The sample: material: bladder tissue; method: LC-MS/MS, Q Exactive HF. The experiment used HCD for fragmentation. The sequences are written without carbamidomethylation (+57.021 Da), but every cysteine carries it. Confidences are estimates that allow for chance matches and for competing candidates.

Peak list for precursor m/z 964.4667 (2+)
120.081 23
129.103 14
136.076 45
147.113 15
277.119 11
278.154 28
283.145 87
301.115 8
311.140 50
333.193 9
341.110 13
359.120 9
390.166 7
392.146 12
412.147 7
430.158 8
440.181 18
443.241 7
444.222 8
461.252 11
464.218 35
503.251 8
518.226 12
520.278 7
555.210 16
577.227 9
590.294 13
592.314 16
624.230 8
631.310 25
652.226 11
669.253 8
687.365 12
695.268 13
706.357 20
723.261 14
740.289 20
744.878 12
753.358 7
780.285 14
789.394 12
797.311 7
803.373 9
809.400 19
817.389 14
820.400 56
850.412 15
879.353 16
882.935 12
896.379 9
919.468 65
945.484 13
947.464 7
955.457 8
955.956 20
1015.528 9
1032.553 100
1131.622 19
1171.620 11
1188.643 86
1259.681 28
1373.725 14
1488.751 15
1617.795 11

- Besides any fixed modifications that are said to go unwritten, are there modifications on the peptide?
  No, nothing to report.

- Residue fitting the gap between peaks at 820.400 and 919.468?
  The two peaks differ by 99.068; this matches valine (V), residue mass 99.068.

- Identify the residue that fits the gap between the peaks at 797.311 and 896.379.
  They sit 99.068 apart, and that matches valine (V) (residue mass 99.068).

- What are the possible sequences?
  YFEDNAGVIVNNKGEMK
P(correct): 0.99

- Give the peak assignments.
  y1 (147.11), y2 (278.15), y4 (464.22), y5 (592.31), y6 (706.36), y7 (820.40), y8 (919.47), y9 (1032.55), y10 (1131.62), y11 (1188.64), y12 (1259.68), y13 (1373.73), y13^2+ (687.37), y14 (1488.75), y14^2+ (744.88), y15 (1617.80), y15^2+ (809.40), y16^2+ (882.94), b2 (311.14), b3 (440.18), b4 (555.21), b5 (669.25), b6 (740.29), b7 (797.31), b8 (896.38), y1-H2O (129.10), y3-NH3 (390.17), y7-NH3 (803.37), y9-NH3 (1015.53), y11-NH3 (1171.62), b5-NH3 (652.23), b6-NH3 (723.26), b7-NH3 (780.29), b8-NH3 (879.35), a2 (283.15), prec-H2O^2+ (955.46), prec-NH3^2+ (955.96), internal-FE (277.12), internal-DNA (301.12), internal-EDN-H2O (341.11), internal-EDN (359.12), internal-FED (392.15), internal-EDNA (430.16), imm(F) (120.08), imm(Y) (136.08)

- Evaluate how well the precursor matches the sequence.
  m/z (calc) = 964.4646; error = +2.2 ppm.

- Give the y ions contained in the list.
  y1, y2, y4, y5, y6, y7, y8, y9, y10, y11, y12, y13, y14, y15 and y16.